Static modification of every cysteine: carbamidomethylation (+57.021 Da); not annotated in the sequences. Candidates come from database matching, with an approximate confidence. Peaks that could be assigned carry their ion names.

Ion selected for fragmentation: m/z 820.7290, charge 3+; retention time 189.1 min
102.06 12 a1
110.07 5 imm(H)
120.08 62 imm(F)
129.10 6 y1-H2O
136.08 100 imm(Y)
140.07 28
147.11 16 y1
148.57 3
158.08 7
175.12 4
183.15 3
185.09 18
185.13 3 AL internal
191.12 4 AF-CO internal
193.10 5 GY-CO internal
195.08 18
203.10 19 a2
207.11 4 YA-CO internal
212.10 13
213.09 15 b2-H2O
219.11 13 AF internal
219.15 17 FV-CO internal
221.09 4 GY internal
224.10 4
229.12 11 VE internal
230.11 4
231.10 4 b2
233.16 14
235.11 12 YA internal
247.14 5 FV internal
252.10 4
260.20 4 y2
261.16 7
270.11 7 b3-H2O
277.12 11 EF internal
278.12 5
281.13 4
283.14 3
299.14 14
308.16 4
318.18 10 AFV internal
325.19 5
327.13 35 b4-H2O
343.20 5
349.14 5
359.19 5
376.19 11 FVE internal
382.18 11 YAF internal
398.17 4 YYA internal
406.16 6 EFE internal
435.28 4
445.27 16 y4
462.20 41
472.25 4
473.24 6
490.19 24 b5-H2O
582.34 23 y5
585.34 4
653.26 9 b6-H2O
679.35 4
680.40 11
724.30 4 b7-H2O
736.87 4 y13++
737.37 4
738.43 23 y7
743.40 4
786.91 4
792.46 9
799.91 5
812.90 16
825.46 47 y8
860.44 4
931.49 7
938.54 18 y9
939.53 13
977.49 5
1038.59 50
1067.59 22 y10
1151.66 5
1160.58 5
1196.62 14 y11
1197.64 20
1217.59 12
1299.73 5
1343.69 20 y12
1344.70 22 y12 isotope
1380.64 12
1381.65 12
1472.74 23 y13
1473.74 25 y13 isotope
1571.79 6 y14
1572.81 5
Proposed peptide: ETGGYYAFVEFEELSGVHNALK
How sure: secure, 99%
Modified residues: none
Molecular formula: C113H162N26O36
Neutral mass: 2459.165 Da
Order not fixed by the main ion series: E1-T2, G3-F8, G16-V17, N19-A20

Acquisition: Proteolysis: trypsin. Measurements were performed with Q Exactive as the instrument.